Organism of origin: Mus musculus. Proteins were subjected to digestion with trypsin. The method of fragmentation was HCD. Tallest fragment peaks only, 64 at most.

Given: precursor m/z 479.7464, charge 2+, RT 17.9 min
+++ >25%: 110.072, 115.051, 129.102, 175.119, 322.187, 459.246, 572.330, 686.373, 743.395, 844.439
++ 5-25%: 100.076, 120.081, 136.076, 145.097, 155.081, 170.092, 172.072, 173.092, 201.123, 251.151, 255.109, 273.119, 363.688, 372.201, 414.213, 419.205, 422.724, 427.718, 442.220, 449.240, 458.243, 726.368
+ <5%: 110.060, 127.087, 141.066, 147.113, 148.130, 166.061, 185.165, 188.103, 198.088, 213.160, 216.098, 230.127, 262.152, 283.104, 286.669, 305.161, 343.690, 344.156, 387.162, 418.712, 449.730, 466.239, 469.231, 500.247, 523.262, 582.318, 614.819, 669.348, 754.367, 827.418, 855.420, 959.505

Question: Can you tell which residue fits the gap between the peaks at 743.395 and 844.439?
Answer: The separation is 101.044, consistent with threonine (T) at residue mass 101.048.

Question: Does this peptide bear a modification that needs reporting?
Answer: Yes, report carbamylation on the N-terminus.

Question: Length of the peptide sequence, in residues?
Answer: 8 residues in total.

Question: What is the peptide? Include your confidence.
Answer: [Carbamyl]-ATGNLHFR
Assignment confidence: 90%
Competing matches: none

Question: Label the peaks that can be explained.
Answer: 175.119 = y1, 322.187 = y2, 459.246 = y3, 572.330 = y4, 286.669 = y4^2+, 686.373 = y5, 343.690 = y5^2+, 743.395 = y6, 372.201 = y6^2+, 844.439 = y7, 422.724 = y7^2+, 115.051 = b1, 216.098 = b2, 273.119 = b3, 387.162 = b4, 500.247 = b5, 305.161 = y2-NH3, 442.220 = y3-NH3, 669.348 = y5-NH3, 726.368 = y6-NH3, 363.688 = y6-NH3^2+, 827.418 = y7-NH3, 414.213 = y7-NH3^2+, 198.088 = b2-H2O, 255.109 = b3-H2O, 188.103 = a2, 172.072 = internal-GN, 251.151 = internal-LH, 110.072 = imm(H), 120.081 = imm(F)

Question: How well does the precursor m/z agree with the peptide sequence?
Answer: Computed m/z 479.7463, giving +0.2 ppm error.

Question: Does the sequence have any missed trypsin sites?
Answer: There are none.

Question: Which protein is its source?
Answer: Ceramide synthase 5 (Cers5, Q9D6K9), residues 398 to 405.